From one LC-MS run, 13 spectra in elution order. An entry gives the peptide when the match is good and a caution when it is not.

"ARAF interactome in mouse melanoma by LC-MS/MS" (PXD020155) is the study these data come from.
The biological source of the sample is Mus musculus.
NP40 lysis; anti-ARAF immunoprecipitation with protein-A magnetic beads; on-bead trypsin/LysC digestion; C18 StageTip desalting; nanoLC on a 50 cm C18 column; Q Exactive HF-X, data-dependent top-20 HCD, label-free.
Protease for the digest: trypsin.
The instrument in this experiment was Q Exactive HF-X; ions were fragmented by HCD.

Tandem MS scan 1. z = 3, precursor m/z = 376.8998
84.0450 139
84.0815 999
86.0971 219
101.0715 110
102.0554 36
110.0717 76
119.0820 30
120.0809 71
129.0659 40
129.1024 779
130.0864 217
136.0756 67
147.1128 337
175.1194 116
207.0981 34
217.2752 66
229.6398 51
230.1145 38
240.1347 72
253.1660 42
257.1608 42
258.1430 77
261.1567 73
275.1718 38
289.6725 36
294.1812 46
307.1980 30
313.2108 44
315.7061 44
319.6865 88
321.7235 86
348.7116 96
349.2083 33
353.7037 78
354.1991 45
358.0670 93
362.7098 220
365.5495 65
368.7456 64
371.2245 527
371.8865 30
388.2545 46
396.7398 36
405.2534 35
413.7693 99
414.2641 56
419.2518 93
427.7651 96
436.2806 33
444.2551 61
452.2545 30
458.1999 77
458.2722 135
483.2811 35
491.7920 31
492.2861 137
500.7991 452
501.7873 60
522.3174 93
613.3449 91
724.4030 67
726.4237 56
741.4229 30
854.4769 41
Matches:
#1 KLRQSQLQK | 75%
#2 KLRQSQIQK | 25%
I/L variants: identical fragment masses.
What each peak is for the first candidate:
  84.0815 immonium K-17
  129.1024 y1-18
  371.2245 b6(2+)
  500.7991 y8(2+)
  147.1128 y1
  362.7098 b6-17(2+)
  86.0971 immonium L/I
  130.0864 y1-17
  84.0450 immonium Q-17
  492.2861 y8-17(2+)
  101.0715 immonium Q
  427.7651 b7(2+)
  419.2518 b7-17(2+)
  258.1430 y2-17
  724.4030 b6-17
  444.2551 y7(2+)
  388.2545 y3
  257.1608 y2-18
  275.1718 y2
  483.2811 b8-17(2+)
  491.7920 b8(2+)
  741.4229 b6
  307.1980 b5(2+)

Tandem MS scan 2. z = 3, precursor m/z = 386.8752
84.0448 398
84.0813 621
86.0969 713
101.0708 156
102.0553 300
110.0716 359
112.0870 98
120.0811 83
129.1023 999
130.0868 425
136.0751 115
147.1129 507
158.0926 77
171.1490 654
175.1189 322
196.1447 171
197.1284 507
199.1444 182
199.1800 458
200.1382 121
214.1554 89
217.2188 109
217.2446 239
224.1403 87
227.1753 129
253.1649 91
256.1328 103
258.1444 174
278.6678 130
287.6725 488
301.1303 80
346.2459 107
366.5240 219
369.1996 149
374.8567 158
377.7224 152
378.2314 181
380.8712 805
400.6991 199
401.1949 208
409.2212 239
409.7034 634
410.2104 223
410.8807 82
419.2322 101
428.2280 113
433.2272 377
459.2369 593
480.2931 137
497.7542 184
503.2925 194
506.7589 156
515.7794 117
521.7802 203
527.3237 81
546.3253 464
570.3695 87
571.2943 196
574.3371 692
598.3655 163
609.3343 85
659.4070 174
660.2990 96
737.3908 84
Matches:
#1 QLVREEQEK | 98%
What each peak is:
  129.1023 y1-18
  380.8712 parent-18(3+)
  86.0969 immonium L/I
  409.7034 y6(2+)
  84.0813 immonium K-17
  459.2369 y7(2+)
  147.1129 y1
  130.0868 y1-17
  84.0448 immonium E-18
  433.2272 b7-18(2+)
  102.0553 immonium E
  400.6991 y6-18(2+)
  497.7542 b8-18(2+)
  258.1444 y2-18
  506.7589 b8(2+)
  101.0708 a1
  369.1996 b6-18(2+)
  480.2931 b4-17
  515.7794 y8(2+)
  112.0870 immonium R-17
  214.1554 a2
  224.1403 b2-18
  609.3343 b5-17
  737.3908 b6-18

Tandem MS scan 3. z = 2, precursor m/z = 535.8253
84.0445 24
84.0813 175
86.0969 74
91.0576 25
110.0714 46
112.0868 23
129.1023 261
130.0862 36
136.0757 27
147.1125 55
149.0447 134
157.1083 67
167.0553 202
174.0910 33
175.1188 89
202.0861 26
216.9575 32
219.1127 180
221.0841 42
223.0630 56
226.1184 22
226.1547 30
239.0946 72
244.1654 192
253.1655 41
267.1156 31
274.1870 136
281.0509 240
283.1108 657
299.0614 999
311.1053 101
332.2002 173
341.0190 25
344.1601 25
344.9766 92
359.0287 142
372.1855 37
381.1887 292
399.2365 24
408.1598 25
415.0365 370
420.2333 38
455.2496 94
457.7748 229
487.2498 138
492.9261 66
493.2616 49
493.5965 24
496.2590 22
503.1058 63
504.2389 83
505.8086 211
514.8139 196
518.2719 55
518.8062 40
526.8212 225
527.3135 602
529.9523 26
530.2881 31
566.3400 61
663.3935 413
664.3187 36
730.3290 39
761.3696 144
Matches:
#1 IREIREVR | 90%
What each peak is:
  527.3135 parent-17(2+)
  526.8212 parent-18(2+)
  274.1870 y2
  175.1188 y1
  86.0969 immonium L/I
  157.1083 y1-18
  253.1655 b2-17
  84.0445 immonium E-18
  399.2365 b3
  112.0868 immonium R-17

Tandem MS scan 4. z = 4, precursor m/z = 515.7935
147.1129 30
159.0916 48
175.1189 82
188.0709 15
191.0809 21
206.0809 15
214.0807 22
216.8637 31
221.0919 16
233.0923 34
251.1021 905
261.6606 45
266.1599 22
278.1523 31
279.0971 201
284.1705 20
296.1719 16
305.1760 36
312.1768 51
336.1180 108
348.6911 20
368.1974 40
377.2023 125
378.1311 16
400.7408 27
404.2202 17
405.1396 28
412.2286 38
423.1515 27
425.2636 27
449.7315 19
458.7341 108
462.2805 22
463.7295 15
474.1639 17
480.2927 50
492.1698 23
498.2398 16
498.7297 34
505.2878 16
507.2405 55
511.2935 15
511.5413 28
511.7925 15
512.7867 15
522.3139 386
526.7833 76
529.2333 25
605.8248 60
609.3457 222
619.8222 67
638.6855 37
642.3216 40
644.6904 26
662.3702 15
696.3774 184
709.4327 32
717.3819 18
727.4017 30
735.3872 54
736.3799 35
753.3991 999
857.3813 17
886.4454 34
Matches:
#1 AIRRNPDTQWITKPVHK | 90%
What each peak is:
  526.7833 b9(2+)
  619.8222 b10(2+)
  480.2927 y4
  159.0916 immonium W
  412.2286 b7(2+)
  638.6855 b16(3+)
  709.4327 y6
  147.1129 y1
  511.5413 parent-17(4+)
  266.1599 y2-18
  462.2805 y4-18
  284.1705 y2
  511.7925 parent-17(4+)+i
  511.2935 parent-18(4+)
Further peaks fit a co-eluting peptide: DYGSSPLHR [z=2] - y1 175.1189, b2 279.0971, y2 312.1768, b3 336.1180, b4 423.1515, y3 425.2636, y4 522.3139, y5 609.3457, y6 696.3774, y7 753.3991, b8 857.3813

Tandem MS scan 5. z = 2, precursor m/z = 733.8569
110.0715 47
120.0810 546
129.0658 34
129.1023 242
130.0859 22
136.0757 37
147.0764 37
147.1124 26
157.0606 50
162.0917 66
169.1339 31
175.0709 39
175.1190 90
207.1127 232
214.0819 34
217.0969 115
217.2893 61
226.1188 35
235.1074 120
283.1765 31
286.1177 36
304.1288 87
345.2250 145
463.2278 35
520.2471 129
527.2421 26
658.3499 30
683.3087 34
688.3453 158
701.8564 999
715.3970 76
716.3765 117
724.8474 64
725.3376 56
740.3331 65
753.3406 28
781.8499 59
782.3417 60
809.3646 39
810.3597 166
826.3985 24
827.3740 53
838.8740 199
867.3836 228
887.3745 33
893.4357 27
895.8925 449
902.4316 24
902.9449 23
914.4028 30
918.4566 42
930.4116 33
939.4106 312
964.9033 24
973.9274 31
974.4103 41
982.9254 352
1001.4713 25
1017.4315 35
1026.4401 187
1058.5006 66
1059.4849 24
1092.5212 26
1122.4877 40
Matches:
#1 M[+15.9949]ARSSPYPTDVAR | 90%
What each peak is:
  701.8564 parent-64(2+)
  345.2250 y3
  175.1190 y1
  724.8474 parent-18(2+)
  725.3376 parent-17(2+)
  918.4566 y8
  1122.4877 b10
  809.3646 b7
  136.0757 immonium Y
  658.3499 y6
  1092.5212 y10
Further peaks fit a co-eluting peptide: FSSSGGGGGGGRFSSSSGYGGGSSR [z=3] - b2 235.1074, y5 463.2278, y6 520.2471, y7 683.3087, y8 740.3331

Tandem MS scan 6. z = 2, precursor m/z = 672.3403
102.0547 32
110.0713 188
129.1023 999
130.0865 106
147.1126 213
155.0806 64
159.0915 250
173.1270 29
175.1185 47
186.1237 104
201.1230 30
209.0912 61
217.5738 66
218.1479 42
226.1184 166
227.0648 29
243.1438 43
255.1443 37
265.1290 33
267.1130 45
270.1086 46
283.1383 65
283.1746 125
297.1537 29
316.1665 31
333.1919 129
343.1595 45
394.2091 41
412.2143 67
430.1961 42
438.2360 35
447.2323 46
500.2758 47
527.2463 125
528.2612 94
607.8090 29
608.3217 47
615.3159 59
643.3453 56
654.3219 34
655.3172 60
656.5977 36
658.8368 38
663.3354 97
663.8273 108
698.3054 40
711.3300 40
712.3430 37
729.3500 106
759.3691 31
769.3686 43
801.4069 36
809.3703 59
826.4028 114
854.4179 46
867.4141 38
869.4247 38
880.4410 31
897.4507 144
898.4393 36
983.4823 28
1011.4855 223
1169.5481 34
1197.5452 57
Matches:
#1 EAVREGSPANWK | 99%
What each peak is:
  129.1023 y1-18
  159.0915 immonium W
  1011.4855 b10
  147.1126 y1
  897.4507 b9
  333.1919 y2
  826.4028 b8
  663.8273 parent-17(2+)
  729.3500 b7
  130.0865 y1-17
  663.3354 parent-18(2+)
  283.1383 internal PAN
  615.3159 y5
  809.3703 b8-17
  1197.5452 b11
  447.2323 y3
  711.3300 b7-18
  102.0547 a1
  759.3691 y7
  316.1665 y2-17
  607.8090 y11(2+)
  983.4823 a10

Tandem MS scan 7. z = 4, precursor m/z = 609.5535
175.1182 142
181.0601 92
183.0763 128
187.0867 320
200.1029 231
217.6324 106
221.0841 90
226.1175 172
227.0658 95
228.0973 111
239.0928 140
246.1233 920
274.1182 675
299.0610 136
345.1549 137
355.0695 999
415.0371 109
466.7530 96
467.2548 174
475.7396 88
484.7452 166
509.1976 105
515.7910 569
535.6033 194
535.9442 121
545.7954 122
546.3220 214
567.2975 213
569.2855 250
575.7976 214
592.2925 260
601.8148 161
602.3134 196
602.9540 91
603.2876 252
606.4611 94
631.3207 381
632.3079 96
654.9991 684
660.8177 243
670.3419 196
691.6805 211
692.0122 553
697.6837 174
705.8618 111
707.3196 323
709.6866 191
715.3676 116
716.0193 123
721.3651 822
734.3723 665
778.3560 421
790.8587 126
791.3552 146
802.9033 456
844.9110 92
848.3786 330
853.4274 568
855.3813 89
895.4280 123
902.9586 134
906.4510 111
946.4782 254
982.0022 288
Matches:
#1 SWAQASVTHGAHGDGGRASNLLSR | 99%
What each peak is:
  246.1233 a2
  721.3651 y22(3+)
  654.9991 y20(3+)
  274.1182 b2
  734.3723 y15(2+)
  515.7910 y10(2+)
  853.4274 y17(2+)
  802.9033 y16(2+)
  631.3207 y19(3+)
  982.0022 y20(2+)
  946.4782 y19(2+)
  569.2855 y17(3+)
  200.1029 internal AQ
  602.3134 y18(3+)
  670.3419 y13(2+)
  535.6033 y16(3+)
  697.6837 y21(3+)
  601.8148 y12(2+)
  175.1182 y1
  345.1549 b3
  902.9586 y18(2+)
  705.8618 y14(2+)
  844.9110 y17-17(2+)

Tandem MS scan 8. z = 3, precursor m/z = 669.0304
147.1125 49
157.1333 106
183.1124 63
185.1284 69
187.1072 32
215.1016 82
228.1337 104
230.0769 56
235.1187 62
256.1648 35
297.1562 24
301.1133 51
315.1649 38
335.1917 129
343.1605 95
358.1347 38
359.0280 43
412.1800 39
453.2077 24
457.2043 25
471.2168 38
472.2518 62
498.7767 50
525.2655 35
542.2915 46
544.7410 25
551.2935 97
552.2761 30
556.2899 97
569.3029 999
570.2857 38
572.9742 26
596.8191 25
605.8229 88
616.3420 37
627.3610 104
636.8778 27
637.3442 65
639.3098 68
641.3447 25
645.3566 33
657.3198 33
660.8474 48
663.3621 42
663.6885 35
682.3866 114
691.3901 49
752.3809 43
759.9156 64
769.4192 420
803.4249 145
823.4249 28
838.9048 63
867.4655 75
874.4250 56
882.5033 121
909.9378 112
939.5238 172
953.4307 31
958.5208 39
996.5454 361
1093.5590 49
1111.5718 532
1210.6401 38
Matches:
#1 SALQSHQPVARPVAMGLSR | 90%
What each peak is:
  803.4249 y15(2+)
  682.3866 y13-18(2+)
  627.3610 y12(2+)
  867.4655 y16(2+)
  759.9156 y14(2+)
  691.3901 y13(2+)
  752.3809 b7
  663.3621 parent-17(3+)
  616.3420 y17(3+)
Further peaks fit a co-eluting peptide: GAVDGGLSIPHSTK [z=2] - y1 147.1125, b3 228.1337, y3 335.1917, b4 343.1605, b6 457.2043, y4 472.2518, y5 569.3029, b7 570.2857, b8 657.3198, y7 769.4192, y8 882.5033, y9 939.5238, y10 996.5454, y11 1111.5718, y12 1210.6401

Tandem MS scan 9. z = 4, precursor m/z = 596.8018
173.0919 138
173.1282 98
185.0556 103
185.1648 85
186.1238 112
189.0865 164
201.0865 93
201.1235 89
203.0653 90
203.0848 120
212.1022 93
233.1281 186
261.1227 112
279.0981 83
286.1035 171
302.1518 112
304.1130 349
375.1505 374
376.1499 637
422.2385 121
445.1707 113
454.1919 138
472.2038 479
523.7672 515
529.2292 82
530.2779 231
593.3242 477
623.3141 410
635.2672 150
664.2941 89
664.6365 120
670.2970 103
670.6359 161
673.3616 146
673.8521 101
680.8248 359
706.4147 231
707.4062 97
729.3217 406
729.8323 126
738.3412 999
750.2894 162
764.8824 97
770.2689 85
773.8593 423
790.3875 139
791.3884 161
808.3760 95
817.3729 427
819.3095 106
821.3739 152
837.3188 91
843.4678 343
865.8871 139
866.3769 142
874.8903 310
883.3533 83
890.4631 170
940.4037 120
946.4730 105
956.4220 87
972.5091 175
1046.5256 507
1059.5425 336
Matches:
#1 AENKGNDPNVSLVPKDGTGWASK | 90%
What each peak is:
  523.7672 y10(2+)
  1046.5256 y10
  729.3217 b7
  530.2779 y5-18
  821.3739 y8
  673.3616 y13(2+)
  173.0919 a2
  940.4037 b9
  201.0865 b2
Further peaks fit a co-eluting peptide: TSDAPYDSADDWSEHISSSGKK [z=4] - b2 189.0865, b3 304.1130, b4 375.1505, b5 472.2038, y6 593.3242, b6 635.2672, b7 750.2894, y8 843.4678, y9 972.5091, y10 1059.5425

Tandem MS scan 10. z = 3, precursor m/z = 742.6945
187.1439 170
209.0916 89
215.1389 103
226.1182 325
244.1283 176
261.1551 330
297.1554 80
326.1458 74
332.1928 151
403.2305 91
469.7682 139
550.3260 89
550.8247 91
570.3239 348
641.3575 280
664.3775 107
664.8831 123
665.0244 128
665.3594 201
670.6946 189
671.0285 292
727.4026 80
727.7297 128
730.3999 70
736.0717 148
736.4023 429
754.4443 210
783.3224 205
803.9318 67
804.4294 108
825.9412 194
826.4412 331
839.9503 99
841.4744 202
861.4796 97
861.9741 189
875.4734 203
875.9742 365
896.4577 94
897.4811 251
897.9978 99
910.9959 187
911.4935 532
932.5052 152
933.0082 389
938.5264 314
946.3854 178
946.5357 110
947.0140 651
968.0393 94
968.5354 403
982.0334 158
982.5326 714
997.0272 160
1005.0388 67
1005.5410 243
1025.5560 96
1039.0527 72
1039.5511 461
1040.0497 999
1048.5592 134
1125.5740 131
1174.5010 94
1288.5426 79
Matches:
#1 TSHVENDYIDNPSLAPATGPK | 90%
What each peak is:
  570.3239 y6
  938.5264 y10
  641.3575 y7
  754.4443 y8
  783.3224 b7
  841.4744 y9
  946.3854 b8
  469.7682 y10(2+)
  1174.5010 b10
  1288.5426 b11
  326.1458 b3

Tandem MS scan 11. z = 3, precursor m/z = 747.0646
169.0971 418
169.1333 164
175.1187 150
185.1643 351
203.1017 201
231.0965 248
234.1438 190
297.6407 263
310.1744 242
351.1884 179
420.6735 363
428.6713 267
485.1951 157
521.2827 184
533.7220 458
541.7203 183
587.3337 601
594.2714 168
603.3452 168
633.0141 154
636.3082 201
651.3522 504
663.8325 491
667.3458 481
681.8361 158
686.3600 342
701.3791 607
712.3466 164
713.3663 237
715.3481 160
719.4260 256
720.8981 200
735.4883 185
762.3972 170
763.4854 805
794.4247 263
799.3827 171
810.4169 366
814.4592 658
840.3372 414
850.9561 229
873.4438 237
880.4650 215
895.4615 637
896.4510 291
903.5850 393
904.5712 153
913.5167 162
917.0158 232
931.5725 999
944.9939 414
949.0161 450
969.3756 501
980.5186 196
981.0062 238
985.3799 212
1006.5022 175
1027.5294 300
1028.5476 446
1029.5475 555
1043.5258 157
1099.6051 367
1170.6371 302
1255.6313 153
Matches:
#1 KEAGTKEEPVAADVINPMALR | 90%
What each peak is:
  814.4592 y7
  701.3791 y6
  587.3337 y5
  1029.5475 y9+i
  663.8325 b13(2+)
  1028.5476 y9
  1099.6051 y10
  1170.6371 y11
  873.4438 b8
  713.3663 b14(2+)
  351.1884 y6(2+)
  913.5167 y8
  175.1187 y1
Further peaks fit a co-eluting peptide: RGHNEMDEPM[+15.9949]FTQPLMYK [z=3] - y2 310.1744, b5 594.2714, y5 651.3522, b7 840.3372, y7 880.4650, y8 1027.5294

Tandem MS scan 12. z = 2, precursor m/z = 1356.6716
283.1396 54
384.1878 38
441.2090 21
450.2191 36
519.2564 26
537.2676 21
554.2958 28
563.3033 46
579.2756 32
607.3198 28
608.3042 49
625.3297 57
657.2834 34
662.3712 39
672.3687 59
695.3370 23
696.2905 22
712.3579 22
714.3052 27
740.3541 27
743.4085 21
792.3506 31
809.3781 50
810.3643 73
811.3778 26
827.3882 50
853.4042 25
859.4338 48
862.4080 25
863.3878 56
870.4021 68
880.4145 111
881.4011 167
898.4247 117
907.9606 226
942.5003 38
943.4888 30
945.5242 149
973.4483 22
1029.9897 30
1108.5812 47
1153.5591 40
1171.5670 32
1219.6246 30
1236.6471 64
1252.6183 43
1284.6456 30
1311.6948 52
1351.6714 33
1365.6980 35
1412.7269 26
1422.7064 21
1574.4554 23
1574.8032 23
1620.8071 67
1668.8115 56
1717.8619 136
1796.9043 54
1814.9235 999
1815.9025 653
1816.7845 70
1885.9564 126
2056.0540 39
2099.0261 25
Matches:
#1 DASPANTGLAPPPTADQYPSVVLSTDK | 99%
What each peak is:
  1814.9235 y17
  907.9606 y17(2+)
  881.4011 b10-17
  945.5242 y9
  1717.8619 y16
  1885.9564 y18
  898.4247 b10
  880.4145 b10-18
  810.3643 b9-17
  1620.8071 y15
  1236.6471 y11
  283.1396 internal PAN
  1796.9043 y17-18
  809.3781 b9-18
  827.3882 b9
  859.4338 y16(2+)
  1108.5812 y10
  563.3033 y5
  662.3712 y6
  2056.0540 y20
  384.1878 internal PANT
  450.2191 y4
  657.2834 b7
  1351.6714 y12
  579.2756 internal PPPTAD
  1171.5670 b13-18
  1219.6246 y11-17
  554.2958 internal PANTGL
  714.3052 b8
  696.2905 b8-18
  1422.7064 y13
  441.2090 internal PANTG

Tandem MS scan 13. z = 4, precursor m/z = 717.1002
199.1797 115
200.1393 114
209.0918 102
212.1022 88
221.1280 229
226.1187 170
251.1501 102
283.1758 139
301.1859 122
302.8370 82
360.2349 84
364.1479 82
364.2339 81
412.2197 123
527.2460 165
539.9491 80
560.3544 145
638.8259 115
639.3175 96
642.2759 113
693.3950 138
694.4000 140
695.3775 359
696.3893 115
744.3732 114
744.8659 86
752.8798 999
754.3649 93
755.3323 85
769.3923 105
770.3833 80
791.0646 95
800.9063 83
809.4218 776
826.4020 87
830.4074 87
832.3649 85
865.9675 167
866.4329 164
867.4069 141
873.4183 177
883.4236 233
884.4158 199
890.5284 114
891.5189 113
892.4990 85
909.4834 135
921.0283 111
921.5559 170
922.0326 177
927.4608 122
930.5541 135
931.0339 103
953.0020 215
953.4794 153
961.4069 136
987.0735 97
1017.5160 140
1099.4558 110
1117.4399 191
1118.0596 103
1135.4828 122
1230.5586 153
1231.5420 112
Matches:
#1 TFDMHSLESSLIDIMRAENDSIKGR | 99%
What each peak is:
  752.8798 y13(2+)
  809.4218 y14(2+)
  695.3775 y12(2+)
  221.1280 a2
  953.0020 y17(2+)
  1117.4399 b10-18
  865.9675 y15(2+)
  1230.5586 b11-18
  560.3544 y5
  1017.5160 y18(2+)
  961.4069 b8
  909.4834 y16(2+)
  1135.4828 b10
  638.8259 y11(2+)
  744.3732 y13-17(2+)
  791.0646 y21(3+)
  832.3649 b7
  360.2349 y3
  800.9063 y14-17(2+)
  364.1479 b3
  539.9491 y14(3+)